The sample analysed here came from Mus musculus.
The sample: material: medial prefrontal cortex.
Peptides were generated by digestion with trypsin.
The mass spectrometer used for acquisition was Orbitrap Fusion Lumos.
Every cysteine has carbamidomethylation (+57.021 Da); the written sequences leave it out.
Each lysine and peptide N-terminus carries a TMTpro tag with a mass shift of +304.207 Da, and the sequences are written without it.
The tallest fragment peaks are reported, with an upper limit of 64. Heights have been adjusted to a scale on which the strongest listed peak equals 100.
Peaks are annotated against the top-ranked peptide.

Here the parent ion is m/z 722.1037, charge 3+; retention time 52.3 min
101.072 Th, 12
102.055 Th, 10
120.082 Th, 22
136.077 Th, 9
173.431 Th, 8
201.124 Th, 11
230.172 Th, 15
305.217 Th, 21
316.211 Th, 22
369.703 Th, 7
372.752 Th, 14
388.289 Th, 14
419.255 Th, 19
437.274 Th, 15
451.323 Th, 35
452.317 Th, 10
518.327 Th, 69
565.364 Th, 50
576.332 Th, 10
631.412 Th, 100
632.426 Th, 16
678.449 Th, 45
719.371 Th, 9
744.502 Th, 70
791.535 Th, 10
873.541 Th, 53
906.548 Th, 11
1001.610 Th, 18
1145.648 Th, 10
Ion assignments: Imm-Q at 101.072 | Imm-E at 102.055 | whole tag at 305.217 | b1 at 419.255 | y1 at 451.323 | b2 at 518.327 | y2 at 565.364 | b3 at 631.412 | y3 at 678.449 | b4 at 744.502 | y4 at 791.535 | b5 at 873.541 | y5 at 906.548 | b6 at 1001.610 | b8 at 1145.648
Proposed peptide: NVLLEQSGIDILNK
P(correct): 99%
Molecular formula: C84[13C]14H168N20[15N]4O29
Calculated monoisotopic mass: 2163.2760 Da
Error: +6.1 ppm
Share of listed intensity explained: 74%
Bonds covered: 12 of 13